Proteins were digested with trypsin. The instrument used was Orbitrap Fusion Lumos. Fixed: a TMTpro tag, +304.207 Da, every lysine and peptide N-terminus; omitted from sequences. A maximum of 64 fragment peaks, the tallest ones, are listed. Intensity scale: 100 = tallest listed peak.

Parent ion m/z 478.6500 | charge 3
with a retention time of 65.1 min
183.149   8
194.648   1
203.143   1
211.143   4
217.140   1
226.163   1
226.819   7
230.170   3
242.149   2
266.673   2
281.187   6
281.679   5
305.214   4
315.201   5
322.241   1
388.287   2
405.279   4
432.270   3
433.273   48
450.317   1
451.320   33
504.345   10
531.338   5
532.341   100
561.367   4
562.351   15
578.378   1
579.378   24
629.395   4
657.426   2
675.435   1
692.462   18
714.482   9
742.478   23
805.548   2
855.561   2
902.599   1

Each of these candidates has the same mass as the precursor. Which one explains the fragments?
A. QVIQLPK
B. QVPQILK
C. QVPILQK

C, i.e. QVPILQK. Matched b and y ions by option: 5 for A, 7 for B and 11 for C.

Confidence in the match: confident, 99%
Peaks accounted for: 183.149 [internal PI-CO], 211.143 [internal PI], 226.163 [y1 2+], 242.149 [internal LQ], 281.679 [y2-NH3 2+], 305.214 [tag ion], 405.279 [a1], 433.273 [b1], 451.320 [y1], 504.345 [a2], 532.341 [b2], 561.367 [y2-H2O], 562.351 [y2-NH3], 579.378 [y2], 629.395 [b3], 675.435 [y3-NH3], 692.462 [y3], 714.482 [a4], 742.478 [b4], 805.548 [y4], 855.561 [b5], 902.599 [y5]